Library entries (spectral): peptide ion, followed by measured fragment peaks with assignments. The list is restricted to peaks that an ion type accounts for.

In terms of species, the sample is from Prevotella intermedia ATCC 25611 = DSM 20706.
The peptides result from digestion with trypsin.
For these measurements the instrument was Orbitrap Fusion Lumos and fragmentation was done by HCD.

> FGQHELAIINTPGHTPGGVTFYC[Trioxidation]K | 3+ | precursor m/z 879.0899
110.071: I = 21 (Imm-H)
120.081: I = 20 (Imm-F)
129.102: I = 17 (y1-H2O)
130.086: I = 15 (y1-NH3)
136.076: I = 39 (Imm-Y)
147.113: I = 42 (y1)
212.103: I = 10 (internal-PGG)
239.114: I = 10 (internal-HT)
267.109: I = 6 (internal-HE)
283.144: I = 37 (internal-FY-CO)
298.107: I = 100 (y2)
311.140: I = 51 (internal-FY)
333.156: I = 8 (b3)
393.189: I = 12 (internal-TPGH)
442.221: I = 11 (a4)
461.171: I = 65 (y3)
470.215: I = 11 (b4)
571.260: I = 7 (a5)
599.259: I = 27 (b5)
608.239: I = 42 (y4)
684.349: I = 11 (a6)
709.287: I = 44 (y5)
712.343: I = 27 (b6)
758.390: I = 8 (b14²⁺)
783.380: I = 54 (b7)
808.912: I = 11 (b15²⁺)
868.470: I = 10 (a8)
896.463: I = 57 (b8)
905.462: I = 12 (b18-H2O²⁺)
922.397: I = 10 (y8)
963.993: I = 7 (b19²⁺)
1005.516: I = 10 (b20-H2O²⁺)
1006.016: I = 19 (b20-H2O²⁺ 13C)
1009.544: I = 26 (b9)
1019.455: I = 27 (y9)
1106.565: I = 6 (b10-NH3)
1123.591: I = 9 (b10)
1224.633: I = 12 (b11)
1411.631: I = 13 (y13)
Estimated probability: 0.90

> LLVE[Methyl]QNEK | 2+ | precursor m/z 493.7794
84.081: I = 3 (Imm-K-NH3)
86.096: I = 84 (Imm-L/I)
101.071: I = 3 (Imm-Q)
102.055: I = 2 (Imm-E)
129.102: I = 9 (y1-H2O)
130.086: I = 3 (y1-NH3)
147.113: I = 5 (y1)
185.165: I = 7 (internal-LV-CO)
199.181: I = 95 (a2)
213.160: I = 3 (internal-LV)
215.139: I = 7 (internal-VE[Methyl]-CO)
226.083: I = 2 (internal-NE-H2O)
227.176: I = 48 (b2)
243.109: I = 3 (internal-QN)
243.134: I = 7 (internal-VE[Methyl])
244.093: I = 2 (internal-NE)
258.145: I = 3 (y2-H2O)
272.125: I = 2 (internal-E[Methyl]Q)
276.155: I = 3 (y2)
326.244: I = 3 (b3)
354.142: I = 2 (internal-QNE-H2O)
371.193: I = 4 (internal-VE[Methyl]Q)
372.152: I = 3 (internal-QNE)
373.172: I = 4 (y3-NH3)
380.696: I = 3 (y6²⁺)
390.199: I = 15 (y3)
485.237: I = 2 (internal-VE[Methyl]QN)
500.248: I = 6 (y4-H2O)
501.231: I = 11 (y4-NH3)
515.210: I = 3 (internal-E[Methyl]QNE)
518.258: I = 16 (y4)
643.305: I = 6 (y5-H2O)
661.316: I = 47 (y5)
742.375: I = 2 (y6-H2O)
743.360: I = 6 (y6-NH3)
760.384: I = 100 (y6)
873.468: I = 20 (y7)
Estimated probability: 0.90